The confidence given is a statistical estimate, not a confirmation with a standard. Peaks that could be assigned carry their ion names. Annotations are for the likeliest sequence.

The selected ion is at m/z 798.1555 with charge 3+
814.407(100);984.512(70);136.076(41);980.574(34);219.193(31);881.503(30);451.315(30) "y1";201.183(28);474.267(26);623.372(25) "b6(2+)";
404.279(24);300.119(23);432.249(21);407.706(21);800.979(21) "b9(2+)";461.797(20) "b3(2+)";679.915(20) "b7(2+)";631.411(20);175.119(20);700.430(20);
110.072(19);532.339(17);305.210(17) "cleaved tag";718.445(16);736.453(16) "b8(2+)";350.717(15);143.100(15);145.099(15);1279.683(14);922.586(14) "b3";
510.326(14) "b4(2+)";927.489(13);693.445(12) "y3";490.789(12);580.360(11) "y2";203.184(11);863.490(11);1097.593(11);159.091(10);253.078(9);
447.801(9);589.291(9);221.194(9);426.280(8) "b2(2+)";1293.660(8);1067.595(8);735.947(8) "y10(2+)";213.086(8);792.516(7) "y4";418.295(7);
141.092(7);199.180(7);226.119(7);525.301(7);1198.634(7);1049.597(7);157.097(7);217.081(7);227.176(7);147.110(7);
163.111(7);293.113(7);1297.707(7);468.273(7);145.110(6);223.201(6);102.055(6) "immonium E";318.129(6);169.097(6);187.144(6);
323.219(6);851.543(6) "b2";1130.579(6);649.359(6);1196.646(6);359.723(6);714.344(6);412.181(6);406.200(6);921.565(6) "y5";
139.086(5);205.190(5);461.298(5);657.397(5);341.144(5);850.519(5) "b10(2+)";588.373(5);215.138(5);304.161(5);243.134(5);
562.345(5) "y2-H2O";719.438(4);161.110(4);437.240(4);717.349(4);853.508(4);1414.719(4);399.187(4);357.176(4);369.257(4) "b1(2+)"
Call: [iTRAQ8plex]-K[iTRAQ8plex]NAPPELLEVLEK[iTRAQ8plex] (confidence 0.99)
Elemental formula: C88[13C]21H186N25[15N]3O30; Calculated mass: 2391.4505 Da; Precursor error: -2.4 ppm; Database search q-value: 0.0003; Taxon: Penaeus vannamei; Residues whose order the peaks leave open: P5-E6
Probable co-eluting peptide: [iTRAQ8plex]-VQVSYVSETIGLPQDAVER (3+, m/z 798.77): y1 175.12, y2 304.16, y4 474.27, b2 532.34, y5 589.29, b3 631.41, y6 717.35, y7 814.41, b5 881.50, y8 927.49, b6 980.57, y9 984.51, b7 1067.60, y10 1097.59, b8 1196.65, y11 1198.63, y13 1414.72

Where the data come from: The analysed material came from Penaeus vannamei. Recorded for this sample: material: hepatopancreas; treatment: white spot syndrome virus infection; time: 12 h post infection. Proteolysis: trypsin. These spectra were measured on Q Exactive HF.